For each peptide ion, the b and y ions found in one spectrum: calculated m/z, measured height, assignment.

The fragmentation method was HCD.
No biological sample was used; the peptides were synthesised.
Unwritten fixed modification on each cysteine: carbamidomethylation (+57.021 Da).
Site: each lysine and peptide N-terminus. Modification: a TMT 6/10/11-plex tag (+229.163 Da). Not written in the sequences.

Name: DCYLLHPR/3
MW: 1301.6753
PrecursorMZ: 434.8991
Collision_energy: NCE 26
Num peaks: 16
175.119 275 y1
205.119 246 y3²⁺
261.661 130 y4²⁺
272.172 622 y2
318.203 43 y5²⁺
345.197 58 b1
409.231 811 y3
479.750 29 y7²⁺
505.228 695 b2
516.263 72 b6²⁺
522.315 999 y4
635.399 246 y5
668.291 999 b3
781.375 579 b4
798.462 14 y6
894.459 333 b5

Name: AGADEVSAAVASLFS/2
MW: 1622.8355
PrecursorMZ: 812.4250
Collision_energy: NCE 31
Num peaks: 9
253.118 272 y2
673.335 121 b5
772.404 242 b6
859.436 91 b7
930.473 242 b8
1001.510 999 b9
1100.578 212 b10
1171.616 151 b11
1258.648 91 b12

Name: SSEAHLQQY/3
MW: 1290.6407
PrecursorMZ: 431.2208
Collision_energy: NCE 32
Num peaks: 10
182.081 320 y1
371.190 999 b5²⁺
404.234 110 b2
427.732 450 b6²⁺
491.761 490 b7²⁺
533.277 180 b3
555.791 60 b8²⁺
604.314 350 b4
741.373 410 b5
854.457 140 b6